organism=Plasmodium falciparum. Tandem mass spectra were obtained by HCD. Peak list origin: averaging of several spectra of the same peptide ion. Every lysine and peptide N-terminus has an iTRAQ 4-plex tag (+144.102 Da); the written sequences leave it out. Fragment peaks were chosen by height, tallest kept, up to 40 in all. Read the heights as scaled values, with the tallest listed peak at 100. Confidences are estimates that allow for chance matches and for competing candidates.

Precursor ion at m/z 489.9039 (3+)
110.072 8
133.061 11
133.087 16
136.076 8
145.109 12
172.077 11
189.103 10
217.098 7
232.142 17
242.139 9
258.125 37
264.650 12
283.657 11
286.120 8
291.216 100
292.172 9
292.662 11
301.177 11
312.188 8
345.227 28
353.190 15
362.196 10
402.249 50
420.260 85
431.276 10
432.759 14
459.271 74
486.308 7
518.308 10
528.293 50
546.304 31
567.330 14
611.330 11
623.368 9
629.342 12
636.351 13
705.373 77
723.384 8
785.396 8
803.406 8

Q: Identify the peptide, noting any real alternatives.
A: SLNSTSS[Phospho]FEK - 0.85; else SLNSTS[Phospho]SFEK - 0.10
Same sequence; the site is what is uncertain.

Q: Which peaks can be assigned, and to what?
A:
m/z 145.11: intact tag
m/z 232.14: b1
m/z 291.22: y1
m/z 345.23: b2
m/z 362.20: y5-98^2+
m/z 402.25: y2-18
m/z 420.26: y2
m/z 431.28: a3
m/z 459.27: b3
m/z 518.31: a4
m/z 528.29: b4-18
m/z 546.30: b4
m/z 567.33: y3
m/z 629.34: b5-18
m/z 636.35: y4-98
m/z 723.38: y5-98
m/z 803.41: b7-98

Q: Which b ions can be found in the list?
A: b1, b2, b3 and b4.

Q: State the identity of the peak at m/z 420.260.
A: The ion observed at m/z 420.260 is y2. It represents the last 2 residues (EK), charge 1+.

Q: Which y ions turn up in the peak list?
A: y1, y2 and y3.